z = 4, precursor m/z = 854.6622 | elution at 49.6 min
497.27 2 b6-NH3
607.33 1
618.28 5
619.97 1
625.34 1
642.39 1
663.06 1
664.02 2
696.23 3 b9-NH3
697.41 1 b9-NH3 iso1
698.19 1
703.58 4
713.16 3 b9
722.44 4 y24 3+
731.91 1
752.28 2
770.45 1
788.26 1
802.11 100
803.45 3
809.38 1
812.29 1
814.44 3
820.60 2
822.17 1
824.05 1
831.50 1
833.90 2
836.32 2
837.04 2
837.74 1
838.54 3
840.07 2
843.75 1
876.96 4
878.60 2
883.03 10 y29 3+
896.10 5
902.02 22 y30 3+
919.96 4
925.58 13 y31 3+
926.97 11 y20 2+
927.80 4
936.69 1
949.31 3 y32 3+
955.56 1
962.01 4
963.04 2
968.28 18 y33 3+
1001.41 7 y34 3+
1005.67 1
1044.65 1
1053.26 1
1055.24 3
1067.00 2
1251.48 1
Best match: GNDGAVGAAGP[+15.9949]P[+15.9949]GPTGPTGPP[+15.9949]GFP[+15.9949]GAVGAKGEAGPQGAR
Estimated probability: 10%
Other possibilities: GNDGAVGAAGPP[+15.9949]GPTGP[+15.9949]TGPP[+15.9949]GFP[+15.9949]GAVGAKGEAGPQGAR (10%); GNDGAVGAAGPP[+15.9949]GP[+15.9949]TGPTGPP[+15.9949]GFP[+15.9949]GAVGAKGEAGPQGAR (5%)
The fragments leave the site open.

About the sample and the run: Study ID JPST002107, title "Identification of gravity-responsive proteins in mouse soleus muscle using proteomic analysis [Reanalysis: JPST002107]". Sample from Mus musculus. Sample conditions: strain: C57BL/6J; material: soleus muscle; treatment: hypergravity. Enzyme: trypsin. Instrument of acquisition: LTQ Orbitrap Elite. Fragment tolerance: 0.5 m/z.